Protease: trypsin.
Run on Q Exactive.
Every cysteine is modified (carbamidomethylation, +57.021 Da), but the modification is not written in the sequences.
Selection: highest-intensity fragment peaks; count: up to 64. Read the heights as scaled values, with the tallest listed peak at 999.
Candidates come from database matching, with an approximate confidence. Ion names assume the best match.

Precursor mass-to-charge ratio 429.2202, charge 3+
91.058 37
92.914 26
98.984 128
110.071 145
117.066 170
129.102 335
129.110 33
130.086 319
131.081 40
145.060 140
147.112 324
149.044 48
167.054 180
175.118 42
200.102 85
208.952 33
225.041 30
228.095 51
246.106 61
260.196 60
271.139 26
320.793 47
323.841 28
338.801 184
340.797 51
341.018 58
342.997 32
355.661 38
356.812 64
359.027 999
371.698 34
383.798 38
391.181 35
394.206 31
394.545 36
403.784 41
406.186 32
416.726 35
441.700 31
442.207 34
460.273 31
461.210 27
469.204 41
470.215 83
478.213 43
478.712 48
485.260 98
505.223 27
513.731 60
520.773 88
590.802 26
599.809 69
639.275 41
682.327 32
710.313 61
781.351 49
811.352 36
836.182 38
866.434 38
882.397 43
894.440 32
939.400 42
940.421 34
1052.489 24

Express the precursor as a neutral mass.
Computed: 1284.639 Da. Method: (m/z − 1.00728) × 3.

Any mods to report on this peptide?
No, none.

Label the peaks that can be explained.
147.112 = y(1) +K, 260.196 = y(2) +I, 460.273 = y(4) +EA, 416.726 = y(7)++ +TRD, 485.260 = y(8)++ +H, 520.773 = y(9)++ +A, 599.809 = y(11)++ +GT, 145.060 = b(2) +SG, 246.106 = b(3) +T, 478.213 = b(9)++, 513.731 = b(10)++ +A, 129.102 = y(1)-H2O, 130.086 = y(1)-NH3, 590.802 = y(11)-H2O++, 228.095 = b(3)-H2O, 469.204 = b(9)-H2O++, 505.223 = b(10)-NH3++, 117.066 = a(2), 110.071 = imm H, 478.712 = b(9)++ M+1

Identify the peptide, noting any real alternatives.
SGTAHTRDEAIK - very strong, 99%

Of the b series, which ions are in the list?
b2, b3, b9 and b10.